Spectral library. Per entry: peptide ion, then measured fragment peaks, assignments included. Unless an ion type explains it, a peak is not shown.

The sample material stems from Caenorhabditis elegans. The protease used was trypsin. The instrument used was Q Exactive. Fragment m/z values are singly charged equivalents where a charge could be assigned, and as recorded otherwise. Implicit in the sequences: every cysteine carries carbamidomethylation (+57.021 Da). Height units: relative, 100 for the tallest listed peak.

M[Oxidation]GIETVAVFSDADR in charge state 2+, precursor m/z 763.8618
175.118 57% y1
205.064 28% b2
290.152 31% a3
318.149 100% b3
361.183 45% y3
710.315 29% y6
809.380 20% y7
979.491 24% y9
1080.533 22% y10
1209.577 56% y11
ID confidence: 99%